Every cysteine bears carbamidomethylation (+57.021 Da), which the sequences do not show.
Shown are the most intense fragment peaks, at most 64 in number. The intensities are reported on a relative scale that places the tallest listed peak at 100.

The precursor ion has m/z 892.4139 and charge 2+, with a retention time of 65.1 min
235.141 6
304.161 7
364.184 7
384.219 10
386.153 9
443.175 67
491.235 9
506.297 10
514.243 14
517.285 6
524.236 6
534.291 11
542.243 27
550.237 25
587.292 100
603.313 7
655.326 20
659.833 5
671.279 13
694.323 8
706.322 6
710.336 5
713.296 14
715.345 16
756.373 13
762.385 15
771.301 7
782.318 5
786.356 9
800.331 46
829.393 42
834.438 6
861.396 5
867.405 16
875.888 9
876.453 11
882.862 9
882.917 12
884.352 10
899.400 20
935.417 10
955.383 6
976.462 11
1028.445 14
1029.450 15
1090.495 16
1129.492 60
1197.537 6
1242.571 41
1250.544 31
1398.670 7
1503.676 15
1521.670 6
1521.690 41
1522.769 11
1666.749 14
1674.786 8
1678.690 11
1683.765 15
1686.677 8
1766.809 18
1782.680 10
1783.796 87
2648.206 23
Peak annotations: {"304.161": "y2", "587.292": "y4", "715.345": "y5", "829.393": "y6", "976.462": "y7", "1090.495": "y8", "1250.544": "y9", "1521.690": "y12", "364.184": "b3", "534.291": "b5", "694.323": "b6", "1197.537": "b10", "1503.676": "y12-H2O", "1666.749": "y13-H2O", "235.141": "a2", "506.297": "a5"}
Match: VYTGLCNFNQPWER, 0.99
Modifications: only the fixed ones | Calculated monoisotopic mass: 1782.8148 Da | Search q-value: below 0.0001 | Measured neutral mass: 1782.813 Da | Order not shown by the fragments: V1-Y2, G4-L5, P11-W12, E13-R14

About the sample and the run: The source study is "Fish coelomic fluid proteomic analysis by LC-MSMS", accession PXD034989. Proteolytic enzyme: trypsin. Analysis was carried out on timsTOF Pro.